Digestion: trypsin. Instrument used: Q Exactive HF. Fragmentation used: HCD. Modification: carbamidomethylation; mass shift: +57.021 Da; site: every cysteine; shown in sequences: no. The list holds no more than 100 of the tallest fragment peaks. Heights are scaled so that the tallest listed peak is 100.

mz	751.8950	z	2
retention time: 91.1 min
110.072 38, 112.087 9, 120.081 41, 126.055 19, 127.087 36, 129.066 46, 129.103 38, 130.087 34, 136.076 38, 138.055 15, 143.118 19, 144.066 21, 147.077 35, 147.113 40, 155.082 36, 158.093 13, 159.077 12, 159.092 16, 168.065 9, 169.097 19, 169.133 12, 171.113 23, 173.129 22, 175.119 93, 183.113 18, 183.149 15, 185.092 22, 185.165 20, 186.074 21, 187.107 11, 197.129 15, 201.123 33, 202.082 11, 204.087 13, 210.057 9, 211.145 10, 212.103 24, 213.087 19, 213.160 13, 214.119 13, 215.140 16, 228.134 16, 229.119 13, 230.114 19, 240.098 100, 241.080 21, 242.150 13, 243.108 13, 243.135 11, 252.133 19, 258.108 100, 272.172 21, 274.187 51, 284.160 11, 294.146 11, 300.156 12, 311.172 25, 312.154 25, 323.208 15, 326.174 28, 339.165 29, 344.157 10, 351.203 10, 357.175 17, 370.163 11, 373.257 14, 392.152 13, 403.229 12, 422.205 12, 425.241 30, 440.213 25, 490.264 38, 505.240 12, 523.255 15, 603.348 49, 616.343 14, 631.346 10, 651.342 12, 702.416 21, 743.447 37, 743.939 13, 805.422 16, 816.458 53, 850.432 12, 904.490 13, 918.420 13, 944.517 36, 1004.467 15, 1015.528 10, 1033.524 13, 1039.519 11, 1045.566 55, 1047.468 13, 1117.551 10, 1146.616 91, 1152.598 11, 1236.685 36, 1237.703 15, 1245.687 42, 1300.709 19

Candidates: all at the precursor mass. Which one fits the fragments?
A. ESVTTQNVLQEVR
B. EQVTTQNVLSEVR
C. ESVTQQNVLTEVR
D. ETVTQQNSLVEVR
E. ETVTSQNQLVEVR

B. Matches among the b and y ions: 4 for A, 13 for B, 3 for C, 6 for D and 4 for E.

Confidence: firm, 99%
Assignments:
175.119: y1+ +R
274.187: y2+ +V
403.229: y3+ +E
490.264: y4+ +S
603.348: y5+ +L
702.416: y6+ +V
816.458: y7+ +N
944.517: y8+ +Q
1045.566: y9+ +T
1146.616: y10+ +T
1245.687: y11+ +V
258.108: b2+ +EQ
357.175: b3+ +V
158.093: y1-NH3+
240.098: b2-H2O+
241.080: b2-NH3+
339.165: b3-H2O+
440.213: b4-H2O+
230.114: a2+
344.157: TQN internal
112.087: Imm-R-NH3